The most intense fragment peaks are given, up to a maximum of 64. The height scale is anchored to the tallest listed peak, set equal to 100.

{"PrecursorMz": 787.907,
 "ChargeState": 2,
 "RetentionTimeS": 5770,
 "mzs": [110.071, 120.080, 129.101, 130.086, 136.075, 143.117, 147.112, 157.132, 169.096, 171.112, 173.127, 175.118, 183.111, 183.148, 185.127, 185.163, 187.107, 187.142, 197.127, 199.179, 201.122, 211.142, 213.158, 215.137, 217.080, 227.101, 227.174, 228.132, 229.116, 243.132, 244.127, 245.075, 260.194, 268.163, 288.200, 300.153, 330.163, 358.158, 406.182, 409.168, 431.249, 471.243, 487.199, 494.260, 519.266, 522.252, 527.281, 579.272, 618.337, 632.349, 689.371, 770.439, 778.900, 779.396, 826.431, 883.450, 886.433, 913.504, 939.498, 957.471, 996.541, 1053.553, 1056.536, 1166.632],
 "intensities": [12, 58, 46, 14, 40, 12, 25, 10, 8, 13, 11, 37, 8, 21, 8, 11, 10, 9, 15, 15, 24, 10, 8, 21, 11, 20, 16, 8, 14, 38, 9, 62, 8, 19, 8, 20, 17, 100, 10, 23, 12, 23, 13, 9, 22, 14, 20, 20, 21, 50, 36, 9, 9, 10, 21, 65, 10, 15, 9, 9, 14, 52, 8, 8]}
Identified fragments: immonium H 110.07; y1 175.12; int(GLG) 228.13; int(PLG) 268.16; y3 406.18; b4 409.17; a5 494.26; y4 519.27; b5 522.25; y10^2+ 527.28; b6 579.27; y5 618.34; y12^2+ 632.35; y6 689.37; p-18^2+ 778.90; p-17^2+ 779.40; y7 826.43; y8 883.45; b9 886.43; b10 957.47; y9 996.54; y10 1053.55; b11 1056.54; y11 1166.63
ID: [Gln->pyro-Glu]-QAEPLGLGHAVLC[Carbamidomethyl]AR, probability 99%
Chemical formula: C68H111N21O20S | Matched intensity: 39% | Bond coverage: 11 of 14

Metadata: Peptides were generated by digestion with trypsin. These are HCD spectra acquired on Q Exactive Plus.